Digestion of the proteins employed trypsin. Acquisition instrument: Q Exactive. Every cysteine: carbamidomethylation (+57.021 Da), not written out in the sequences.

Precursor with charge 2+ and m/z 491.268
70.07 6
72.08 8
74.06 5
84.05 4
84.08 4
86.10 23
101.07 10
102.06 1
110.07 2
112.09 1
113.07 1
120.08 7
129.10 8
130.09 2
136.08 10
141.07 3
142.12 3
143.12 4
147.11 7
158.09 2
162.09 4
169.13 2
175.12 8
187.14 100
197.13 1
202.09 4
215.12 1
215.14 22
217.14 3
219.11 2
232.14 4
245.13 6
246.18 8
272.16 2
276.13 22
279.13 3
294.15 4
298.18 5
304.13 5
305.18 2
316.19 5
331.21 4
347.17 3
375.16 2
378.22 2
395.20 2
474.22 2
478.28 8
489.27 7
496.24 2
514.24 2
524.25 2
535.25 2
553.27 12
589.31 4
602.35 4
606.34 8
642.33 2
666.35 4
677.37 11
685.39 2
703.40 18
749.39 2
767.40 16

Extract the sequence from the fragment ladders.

A neutral mass of 980.521 Da follows from the precursor at m/z 491.268 with charge 2+.

The y series goes from the C-terminus, and its starting value is water plus a proton (19.018):
y1 147.11: +128.09 = K
y2 294.15: +147.04 = M(+15.99)
y3 395.20: +101.05 = T
y4 496.24: +101.04 = T
y5 553.27: +57.03 = G
y6 666.35: +113.08 = L/I
y7 767.40: +101.05 = T
Whole peptide (MH+) minus the last y ion: 214.13 = a gap that could be L/I + T

b series, N-terminal residue first, counted from a proton (1.007):
b2 215.14: +214.13 = a gap that could be L/I + T
b3 316.19: +101.05 = T

So far the sequence reads <gap 214.13>TLGTTM(ox)K, with masses in place of the unread parts. Each L may be isoleucine.

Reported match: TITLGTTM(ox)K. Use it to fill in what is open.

The gap of 214.13 is TI, calculated 214.132.
Peptide mass: 980.521 Da (calculated).

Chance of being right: 99%
Ions assigned:
| m/z | ion |
|---|---|
| 187.14 | a2 |
| 86.10 | imm L/I |
| 215.14 | b2 |
| 703.40 | y7-CH4SO |
| 767.40 | y7 |
| 553.27 | y5 |
| 129.10 | y1-H2O |
| 489.27 | y5-CH4SO |
| 147.11 | y1 |
| 74.06 | a1 |
| 316.19 | b3 |
| 298.18 | b3-H2O |
| 294.15 | y2 |
| 666.35 | y6 |
| 84.08 | imm K-NH3 |
| 602.35 | y6-CH4SO |
| 395.20 | y3 |
| 535.25 | y5-H2O |
| 272.16 | int TLG |
| 130.09 | y1-NH3 |
| 496.24 | y4 |
| 749.39 | y7-H2O |
| 197.13 | b2-H2O |